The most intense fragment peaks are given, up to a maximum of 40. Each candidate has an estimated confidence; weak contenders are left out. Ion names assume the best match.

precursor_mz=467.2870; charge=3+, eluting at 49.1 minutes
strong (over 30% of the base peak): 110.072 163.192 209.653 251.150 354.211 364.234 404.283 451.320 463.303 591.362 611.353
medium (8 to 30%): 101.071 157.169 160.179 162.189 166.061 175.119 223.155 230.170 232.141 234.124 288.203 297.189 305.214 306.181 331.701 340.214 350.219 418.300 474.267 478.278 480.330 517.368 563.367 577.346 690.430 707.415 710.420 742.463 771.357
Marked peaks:
m/z 451.320: y1
m/z 611.353: y2
m/z 306.181: y2²⁺
m/z 710.420: y3
m/z 251.150: b2
m/z 364.234: b3
m/z 463.303: b4
m/z 591.362: b5
m/z 690.430: b6
m/z 223.155: a2
m/z 563.367: a5
m/z 350.219: HIV internal
m/z 478.278: HIVQ internal
m/z 101.071: imm(Q)
m/z 110.072: imm(H)
m/z 305.214: intact tag
Rank 1: LHIVQVVC[Carbamidomethyl]K[TMTpro]
Confidence: 99%
Lower-ranked matches: nothing close
Chemical formula: C57[13C]7H111N15[15N]2O15S
Monoisotopic mass: 1398.8342 Da
Backbone bonds with an ion: 7 of 8
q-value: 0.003
Measured neutral mass: 1398.839 Da

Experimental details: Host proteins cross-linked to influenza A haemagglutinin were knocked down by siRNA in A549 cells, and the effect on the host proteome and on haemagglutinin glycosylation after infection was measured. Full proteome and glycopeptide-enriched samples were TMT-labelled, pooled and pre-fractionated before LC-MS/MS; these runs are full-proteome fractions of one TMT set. The sample: organism: Homo sapiens; influenza A virus; strain: A549; material: cells; fraction: F13. The peptides come from proteins digested with trypsin. Fragmentation technique: HCD.